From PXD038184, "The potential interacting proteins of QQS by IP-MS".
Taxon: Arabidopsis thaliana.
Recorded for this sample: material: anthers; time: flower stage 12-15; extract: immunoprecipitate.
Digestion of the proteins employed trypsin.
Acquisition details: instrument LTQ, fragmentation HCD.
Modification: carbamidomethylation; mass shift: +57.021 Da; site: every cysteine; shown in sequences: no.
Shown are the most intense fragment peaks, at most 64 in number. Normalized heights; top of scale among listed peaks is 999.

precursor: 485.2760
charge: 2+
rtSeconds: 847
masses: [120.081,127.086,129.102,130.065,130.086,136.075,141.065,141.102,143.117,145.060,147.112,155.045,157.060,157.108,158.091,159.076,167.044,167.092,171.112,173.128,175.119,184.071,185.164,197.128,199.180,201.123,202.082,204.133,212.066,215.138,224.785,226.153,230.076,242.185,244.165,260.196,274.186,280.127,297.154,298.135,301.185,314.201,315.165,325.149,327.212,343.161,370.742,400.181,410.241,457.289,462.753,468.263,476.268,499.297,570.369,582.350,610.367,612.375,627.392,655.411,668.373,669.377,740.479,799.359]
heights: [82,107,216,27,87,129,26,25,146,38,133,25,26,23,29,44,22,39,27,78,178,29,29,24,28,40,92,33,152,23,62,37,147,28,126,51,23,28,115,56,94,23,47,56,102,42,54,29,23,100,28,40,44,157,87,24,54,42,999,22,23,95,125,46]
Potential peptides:
* [Formyl]-NSIGIRPGK (85%)
* NS[Formyl]IGIRPGK (5%)
Precursor error: -3.0 ppm; Intensity explained: 62%; Backbone bonds with an ion: 7 of 8; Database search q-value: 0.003; Neutral mass: 968.537 Da; Residues whose order the peaks leave open: N1-S2
Peak labels under the best match: 129.102 -> y1-H2O; 130.086 -> y1-NH3; 143.117 -> int(IG-CO); 147.112 -> y1; 171.112 -> int(IG); 173.128 -> int(SI-CO); 201.123 -> int(SI); 202.082 -> a2; 204.133 -> y2; 212.066 -> b2-H2O; 230.076 -> b2; 301.185 -> y3; 314.201 -> y6^2; 315.165 -> a3; 325.149 -> b3-H2O; 327.212 -> int(GIR); 343.161 -> b3; 370.742 -> y7^2; 400.181 -> b4; 457.289 -> y4; 476.268 -> precursor-H2O^2; 570.369 -> y5; 610.367 -> y6-NH3; 627.392 -> y6; 669.377 -> b6; 740.479 -> y7